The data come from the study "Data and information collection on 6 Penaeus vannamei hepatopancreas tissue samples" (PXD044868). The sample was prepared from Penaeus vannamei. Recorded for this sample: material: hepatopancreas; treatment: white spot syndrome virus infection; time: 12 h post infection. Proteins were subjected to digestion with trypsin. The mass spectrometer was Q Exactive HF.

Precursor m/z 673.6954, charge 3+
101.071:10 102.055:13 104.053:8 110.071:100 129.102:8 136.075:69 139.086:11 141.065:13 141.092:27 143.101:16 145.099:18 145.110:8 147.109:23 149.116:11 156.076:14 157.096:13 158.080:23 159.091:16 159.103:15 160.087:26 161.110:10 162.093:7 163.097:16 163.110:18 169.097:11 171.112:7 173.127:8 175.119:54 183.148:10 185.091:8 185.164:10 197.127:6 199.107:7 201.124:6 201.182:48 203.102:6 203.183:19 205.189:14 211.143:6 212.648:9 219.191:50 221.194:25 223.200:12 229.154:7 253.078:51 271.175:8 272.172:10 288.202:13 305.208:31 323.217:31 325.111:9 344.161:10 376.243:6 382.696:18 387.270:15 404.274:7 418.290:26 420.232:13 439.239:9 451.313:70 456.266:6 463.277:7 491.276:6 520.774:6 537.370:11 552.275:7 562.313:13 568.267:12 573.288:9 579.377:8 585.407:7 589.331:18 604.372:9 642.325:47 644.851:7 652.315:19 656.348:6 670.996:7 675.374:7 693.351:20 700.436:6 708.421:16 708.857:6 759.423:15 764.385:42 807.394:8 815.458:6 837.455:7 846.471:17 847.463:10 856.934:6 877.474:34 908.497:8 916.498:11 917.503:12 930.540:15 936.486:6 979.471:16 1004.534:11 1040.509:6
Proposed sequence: [iTRAQ8plex]-DAAMALYAAEEQK[iTRAQ8plex]
How sure: 0.99
Mods: an iTRAQ 8-plex tag on the N-terminus and an iTRAQ 8-plex tag on K13
Molecular formula: C74[13C]14H143N21[15N]2O28S
Monoisotopic mass: 2018.0604 Da
Error: +2.0 ppm
Share of listed intensity explained: 21%
Cleavages seen: 11 of 12
Protein: Condensation domain-containing protein (C7M84_010484, A0A3R7MW89)
Species: Penaeus vannamei
Termini: one end was not made by the enzyme
Residues whose order the peaks leave open: Y7-A8
Peak annotations: 101.071 immonium Q; 102.055 immonium E; 104.053 immonium M; 136.075 immonium Y; 420.232 b1; 451.313 y1; 463.277 a2; 491.276 b2; 562.313 b3; 579.377 y2; 693.351 b4; 708.421 y3; 764.385 b5; 837.455 y4; 877.474 b6; 908.497 y5